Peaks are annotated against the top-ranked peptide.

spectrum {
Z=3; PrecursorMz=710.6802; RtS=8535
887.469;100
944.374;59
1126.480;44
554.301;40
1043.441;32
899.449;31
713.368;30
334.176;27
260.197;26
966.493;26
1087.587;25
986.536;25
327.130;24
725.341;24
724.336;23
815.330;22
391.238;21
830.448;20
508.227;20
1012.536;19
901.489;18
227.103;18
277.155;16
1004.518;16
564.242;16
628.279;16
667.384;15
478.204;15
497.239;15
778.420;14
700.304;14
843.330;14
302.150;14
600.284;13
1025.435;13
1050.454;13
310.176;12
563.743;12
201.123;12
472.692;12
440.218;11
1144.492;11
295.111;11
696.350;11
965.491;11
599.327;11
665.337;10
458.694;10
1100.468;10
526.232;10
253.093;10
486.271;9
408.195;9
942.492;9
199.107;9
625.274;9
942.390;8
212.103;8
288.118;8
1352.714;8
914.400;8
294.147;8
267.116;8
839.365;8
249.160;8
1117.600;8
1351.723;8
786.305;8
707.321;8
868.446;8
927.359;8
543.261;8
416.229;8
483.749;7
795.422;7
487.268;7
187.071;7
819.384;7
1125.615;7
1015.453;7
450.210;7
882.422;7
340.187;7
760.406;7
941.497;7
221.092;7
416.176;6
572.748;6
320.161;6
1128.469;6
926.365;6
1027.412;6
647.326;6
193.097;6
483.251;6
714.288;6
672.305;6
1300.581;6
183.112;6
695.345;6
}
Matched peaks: y2+ at 260.20 | y3+ at 391.24 | y4+ at 554.30 | y5+ at 667.38 | y6+ at 830.45 | y7+ at 887.47 | y8+ at 986.54 | y9+ at 1087.59 | b3+ at 288.12 | b4+ at 416.18 | b6+ at 700.30 | b7+ at 815.33 | b8+ at 944.37 | b8++ at 472.69 | b9+ at 1043.44 | b10+ at 1144.49 | b10++ at 572.75 | b12+ at 1300.58 | b8-H2O+ at 926.37 | b9-H2O+ at 1025.44 | b10-H2O+ at 1126.48 | b10-H2O++ at 563.74 | a6+ at 672.31 | a9+ at 1015.45 | internal-VGY at 320.16 | internal-GYI at 334.18 | internal-IYM at 408.20 | internal-YIY at 440.22 | internal-GYIY at 497.24 | b10-H2O++ isotope at 564.24
Peptide candidates:
* TGEQFHDEVTVGYIYMLK | 99%
Modified residues: none
Molecular formula: C97H144N22O30S
Monoisotopic mass: 2129.0139 Da
Error: +2.3 ppm
Explained intensity: 45%
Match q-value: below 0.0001
Observed mass: 2129.019 Da
Residues whose order the peaks leave open: T1-E3, F5-H6, L17-K18

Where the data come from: Organism: Chlorobaculum tepidum TLS. Experimental condition: material: whole cell lysate; time: 40 hours post incubation. Cleaved with trypsin. Peptides were fragmented with HCD.